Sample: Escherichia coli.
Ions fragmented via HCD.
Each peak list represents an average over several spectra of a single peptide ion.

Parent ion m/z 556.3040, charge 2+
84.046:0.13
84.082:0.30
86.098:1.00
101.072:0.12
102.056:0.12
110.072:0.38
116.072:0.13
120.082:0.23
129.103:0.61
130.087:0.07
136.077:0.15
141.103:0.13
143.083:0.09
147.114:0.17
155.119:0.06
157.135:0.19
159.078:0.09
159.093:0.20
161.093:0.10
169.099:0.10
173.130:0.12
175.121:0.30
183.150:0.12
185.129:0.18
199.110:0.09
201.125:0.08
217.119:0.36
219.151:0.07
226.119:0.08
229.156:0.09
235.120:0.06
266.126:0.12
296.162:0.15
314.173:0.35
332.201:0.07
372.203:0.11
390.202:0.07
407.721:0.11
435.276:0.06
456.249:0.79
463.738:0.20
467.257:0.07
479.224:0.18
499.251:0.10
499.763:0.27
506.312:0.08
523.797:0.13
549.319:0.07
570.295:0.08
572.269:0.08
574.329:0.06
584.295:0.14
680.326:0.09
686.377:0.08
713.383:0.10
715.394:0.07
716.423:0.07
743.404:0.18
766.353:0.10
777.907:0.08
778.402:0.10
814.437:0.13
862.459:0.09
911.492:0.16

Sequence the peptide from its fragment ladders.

A neutral mass of 1110.593 Da follows from the precursor at m/z 556.3040 with charge 2+.

y ions in order from the C-terminus, measured from water plus a proton (19.018):
y1 175.121: +156.103 = R
y3 435.276: +260.155 = a mass that would fit F + L/I
y4 549.319: +114.043 = N
y5 686.377: +137.058 = H
y6 743.404: +57.027 = G
y7 814.437: +71.033 = A
y8 911.492: +97.055 = P
Subtracting the last y ion from MH+: 200.11 = a mass that would fit L/I + S, or T + V

Together the steps give [gap 200.11]PAGHN[gap 260.155]R, with each open stretch written as its mass.

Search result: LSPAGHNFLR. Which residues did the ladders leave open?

LS accounts for the 200.11 gap (calc. 200.116).
FL accounts for the 260.155 gap (calc. 260.152).
Whole peptide: calculated 1110.593 Da, measured 1110.593.

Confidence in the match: 99%
Identified fragments: [(86.10, "immonium L/I"), (110.07, "immonium H"), (120.08, "immonium F"), (173.13, "a2+"), (175.12, "y1+"), (201.13, "b2+"), (226.12, "internal PAG"), (266.13, "internal AGH"), (372.20, "y6++"), (407.72, "y7++"), (435.28, "y3+"), (456.25, "y8++"), (499.76, "y9++"), (549.32, "y4+"), (686.38, "y5+"), (743.40, "y6+"), (814.44, "y7+"), (911.49, "y8+")]